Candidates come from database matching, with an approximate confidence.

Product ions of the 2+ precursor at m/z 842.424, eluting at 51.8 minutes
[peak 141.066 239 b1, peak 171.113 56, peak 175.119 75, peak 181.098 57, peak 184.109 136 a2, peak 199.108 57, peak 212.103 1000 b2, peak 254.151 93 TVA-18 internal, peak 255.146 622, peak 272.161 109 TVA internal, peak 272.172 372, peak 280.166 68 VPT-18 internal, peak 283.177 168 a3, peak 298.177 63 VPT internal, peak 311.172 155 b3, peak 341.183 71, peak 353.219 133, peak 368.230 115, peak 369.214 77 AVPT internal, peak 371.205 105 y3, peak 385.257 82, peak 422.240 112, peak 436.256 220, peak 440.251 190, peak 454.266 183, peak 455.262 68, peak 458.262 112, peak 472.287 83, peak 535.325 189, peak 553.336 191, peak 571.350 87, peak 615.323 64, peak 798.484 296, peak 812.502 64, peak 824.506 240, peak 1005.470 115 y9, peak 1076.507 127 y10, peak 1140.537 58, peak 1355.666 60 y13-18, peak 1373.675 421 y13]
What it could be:
- (carb)-PAVPTVASSTDMLHSK | 90%
Mods: carbamylation on the N-terminus | Bond coverage: 6 of 15 | Protein: Cytoskeleton-associated protein 5 (CKAP5, Q14008) | Residues whose order the peaks leave open: P4-V6, S8-L13, H14-K16

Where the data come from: Organism(s): Homo sapiens. Experimental condition: clinical group: histologically normal; time: adult; material: CD4+ T cells; extract: basic reversed-phase peptide fractionation; method: basic reversed-phase fractionation, LTQ Orbitrap Elite; fraction: 08. Digestion protease: trypsin. Peptide fragmentation: HCD.